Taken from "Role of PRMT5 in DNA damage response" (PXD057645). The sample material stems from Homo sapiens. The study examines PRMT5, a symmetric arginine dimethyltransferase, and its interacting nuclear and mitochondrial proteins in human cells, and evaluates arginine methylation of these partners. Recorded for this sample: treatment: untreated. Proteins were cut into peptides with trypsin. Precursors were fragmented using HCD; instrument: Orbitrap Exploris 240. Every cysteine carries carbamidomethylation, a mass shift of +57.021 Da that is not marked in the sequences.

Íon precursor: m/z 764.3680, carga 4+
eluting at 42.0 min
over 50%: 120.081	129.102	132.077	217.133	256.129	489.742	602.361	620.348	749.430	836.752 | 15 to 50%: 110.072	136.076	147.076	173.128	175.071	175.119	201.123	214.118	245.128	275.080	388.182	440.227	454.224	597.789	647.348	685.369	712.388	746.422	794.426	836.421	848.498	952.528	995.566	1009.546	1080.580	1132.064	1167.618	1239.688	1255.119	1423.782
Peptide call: SSVNCPFSSQDMKYPSPFFVFGEKIR
Probability: 0.90
Competing matches: none close
Modified residues: only the fixed ones
Calculated mass: 3053.4415 Da
Mass error: +0.4 ppm
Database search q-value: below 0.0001
Organism: Homo sapiens
Measured neutral mass: 3053.443 Da
Residues the ladder does not order: V3-N4, P6-F7, S8-Y14, P15-S16, P17-F18, G22-I25
Fragment assignments:
| m/z | ion |
|---|---|
| 175.12 | y1 +R |
| 602.36 | y5 |
| 749.43 | y6 +F |
| 848.50 | y7 +V |
| 995.57 | y8 +F |
| 1239.69 | y10 +PF |
| 620.35 | y10++ |
| 1423.78 | y12 +PS |
| 712.39 | y12++ |
| 1132.06 | y19++ |
| 836.42 | y21+++ +PF |
| 175.07 | b2 +SS |
| 388.18 | b4 +VN |
| 256.13 | b3-H2O |
| 147.08 | a2 |
| 214.12 | internal VN |
| 217.13 | internal PF-CO |
| 245.13 | internal PF |
| 275.08 | internal NC |
| 120.08 | imm F |
| 136.08 | imm Y |
| 836.75 | y21+++ iso1 |